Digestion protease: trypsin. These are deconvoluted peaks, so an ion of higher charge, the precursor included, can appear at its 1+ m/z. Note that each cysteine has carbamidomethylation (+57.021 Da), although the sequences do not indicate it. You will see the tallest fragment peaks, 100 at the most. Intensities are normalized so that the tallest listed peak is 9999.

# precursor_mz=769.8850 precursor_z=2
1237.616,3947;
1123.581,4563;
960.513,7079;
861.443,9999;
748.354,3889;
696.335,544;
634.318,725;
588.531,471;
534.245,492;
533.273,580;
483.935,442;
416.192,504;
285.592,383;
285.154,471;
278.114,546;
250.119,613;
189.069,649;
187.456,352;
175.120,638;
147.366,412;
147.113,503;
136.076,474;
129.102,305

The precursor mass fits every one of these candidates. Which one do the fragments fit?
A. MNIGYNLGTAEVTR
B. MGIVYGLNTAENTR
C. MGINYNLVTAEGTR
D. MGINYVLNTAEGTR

D = MGINYVLNTAEGTR.

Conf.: 99%
Fragment annotation: 136.076: imm Y; 175.120: y1; 189.069: b2; 250.119: int NY-CO; 278.114: int NY; 285.154: int GIN; 416.192: b4; 533.273: y5; 634.318: y6; 748.354: y7; 861.443: y8; 960.513: y9; 1123.581: y10; 1237.616: y11